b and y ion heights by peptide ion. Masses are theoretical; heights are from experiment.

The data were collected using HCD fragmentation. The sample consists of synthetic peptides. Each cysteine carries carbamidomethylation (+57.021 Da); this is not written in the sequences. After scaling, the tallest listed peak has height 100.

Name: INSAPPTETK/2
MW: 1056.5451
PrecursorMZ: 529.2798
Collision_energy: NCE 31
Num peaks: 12
147.11 3 y1+
228.13 18 b2+
248.16 4 y2+
315.17 8 b3+
336.68 10 y6++
377.20 1 y3+
478.25 1 y4+
575.30 10 y5+
672.36 100 y6+
743.39 11 y7+
830.43 31 y8+
944.47 12 y9+

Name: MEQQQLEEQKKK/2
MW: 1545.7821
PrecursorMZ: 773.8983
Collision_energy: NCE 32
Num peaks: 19
147.11 36 y1+
261.09 75 b2+
275.21 57 y2+
389.15 68 b3+
403.30 24 y3+
517.21 32 b4+
531.36 43 y4+
579.83 21 y9++
643.86 60 y10++
645.27 25 b5+
660.40 49 y5+
708.38 54 y11++
758.35 14 b6+
789.45 79 y6+
902.53 100 y7+
1030.59 67 y8+
1158.65 57 y9+
1286.71 30 y10+
1400.68 17 b11+

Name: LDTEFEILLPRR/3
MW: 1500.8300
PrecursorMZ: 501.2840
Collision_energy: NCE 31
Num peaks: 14
175.12 14 y1+
229.12 20 b2+
271.18 2 y4++
327.72 2 y5++
330.17 4 b3+
384.27 8 y6++
428.27 6 y3+
448.79 8 y7++
522.32 47 y8++
541.36 2 y4+
586.84 24 y9++
637.37 100 y10++
654.44 3 y5+
694.88 71 y11++

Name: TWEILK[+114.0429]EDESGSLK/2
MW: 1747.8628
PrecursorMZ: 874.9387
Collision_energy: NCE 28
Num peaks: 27
147.11 10 y1+
260.20 5 y2+
288.13 88 b2+
404.25 7 y4+
417.18 100 b3+
491.28 18 y5+
530.26 46 b4+
553.77 10 y9++
610.31 16 y10++
620.33 17 y6+
643.34 15 b5+
666.85 14 y11++
731.38 30 y12++
735.35 29 y7+
745.34 20 b12++
801.89 11 b13++
824.41 15 y13++
864.39 74 y8+
885.48 14 b6+
1014.53 6 b7+
1106.53 100 y9+
1129.55 8 b8+
1219.62 91 y10+
1332.70 48 y11+
1461.74 47 y12+
1489.68 7 b12+
1602.76 5 b13+

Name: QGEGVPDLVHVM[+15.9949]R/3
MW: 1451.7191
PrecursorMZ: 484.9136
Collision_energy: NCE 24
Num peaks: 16
186.09 2 b2+
279.64 5 y4++
315.13 1 b3+
329.18 2 y5++
385.72 6 y6++
421.22 3 y3+
443.23 2 y7++
491.76 100 y8++
541.29 3 y9++
558.28 9 y4+
569.81 7 y10++
634.33 2 y11++
657.35 3 y5+
662.84 3 y12++
770.43 1 y6+
982.51 3 y8+

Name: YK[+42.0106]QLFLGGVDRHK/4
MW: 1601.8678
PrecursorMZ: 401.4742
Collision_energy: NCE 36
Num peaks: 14
147.11 45 y1+
284.17 3 y2+
327.69 4 y5++
334.18 100 b2+
356.20 13 y6++
384.71 39 y7++
440.27 16 y3+
441.25 19 y8++
462.23 69 b3+
555.30 26 y4+
575.32 19 b4+
654.37 4 y5+
711.39 4 y6+
768.41 38 y7+

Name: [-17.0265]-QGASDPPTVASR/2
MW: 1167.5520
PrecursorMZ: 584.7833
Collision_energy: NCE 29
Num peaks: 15
175.12 2 y1+
240.10 10 b3+
262.15 4 y2+
315.68 6 y6++
327.13 5 b4+
333.19 12 y3+
364.21 100 y7++
421.72 1 y8++
432.26 4 y4+
442.16 6 b5+
533.30 3 y5+
539.21 2 b6+
630.36 21 y6+
727.41 72 y7+
842.44 4 y8+

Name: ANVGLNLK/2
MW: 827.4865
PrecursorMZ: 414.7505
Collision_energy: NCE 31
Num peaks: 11
147.11 23 y1+
186.09 69 b2+
244.17 3 y4++
260.20 17 y2+
285.16 21 b3+
374.24 17 y3+
455.26 2 b5+
487.32 20 y4+
544.35 100 y5+
643.41 45 y6+
757.46 7 y7+

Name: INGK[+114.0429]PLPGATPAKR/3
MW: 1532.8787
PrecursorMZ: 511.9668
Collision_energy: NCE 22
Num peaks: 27
175.12 3 y1+
228.13 28 b2+
236.16 10 y4++
285.16 4 b3+
286.68 7 y5++
369.22 13 b6++
399.24 94 y8++
417.75 5 b7++
446.26 3 b8++
455.78 2 y9++
471.30 38 y4+
481.77 7 b9++
504.30 81 y10++
527.29 23 b4+
532.30 12 b10++
572.35 11 y5+
624.35 5 b5+
625.37 9 y11++
643.39 4 y6+
653.88 100 y12++
700.41 13 y7+
710.90 43 y13++
737.43 29 b6+
797.46 38 y8+
962.54 2 b9+
1007.60 8 y10+
1063.59 2 b10+

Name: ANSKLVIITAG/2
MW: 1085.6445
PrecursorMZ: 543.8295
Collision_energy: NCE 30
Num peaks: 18
147.08 81 y2+
186.09 12 b2+
248.12 48 y3+
273.12 4 b3+
361.21 6 y4+
363.73 8 b7++
401.21 4 b4+
407.77 8 y8++
420.27 5 b8++
470.79 21 b9++
474.29 2 y5+
514.30 13 b5+
613.37 42 b6+
726.45 100 b7+
814.54 2 y8+
839.53 45 b8+
901.57 2 y9+
940.58 14 b9+

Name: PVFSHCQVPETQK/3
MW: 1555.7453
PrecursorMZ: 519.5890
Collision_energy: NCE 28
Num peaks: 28
147.11 10 y1+
197.13 29 b2+
275.17 4 y2+
284.65 3 b5++
301.66 17 y5++
344.20 2 b3+
364.66 7 b6++
376.22 13 y3+
428.69 50 b7++
431.23 1 b4+
478.23 20 b8++
495.24 10 y8++
505.26 4 y4+
526.75 2 b9++
563.77 19 y9++
568.29 7 b5+
591.27 6 b10++
602.31 100 y5+
607.29 16 y10++
641.80 1 b11++
680.82 96 y11++
701.38 13 y6+
728.32 4 b6+
730.35 43 y12++
829.44 7 y7+
856.38 11 b7+
955.45 13 b8+
989.47 8 y8+

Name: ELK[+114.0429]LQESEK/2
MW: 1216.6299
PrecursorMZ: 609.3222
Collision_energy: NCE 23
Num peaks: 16
147.11 12 y1+
243.13 11 b2+
276.16 7 y2+
363.19 29 y3+
485.27 49 b3+
488.26 91 y7++
492.23 38 y4+
544.80 17 y8++
598.36 18 b4+
620.29 69 y5+
726.41 5 b5+
733.37 100 y6+
855.46 6 b6+
942.49 2 b7+
975.51 33 y7+
1071.53 6 b8+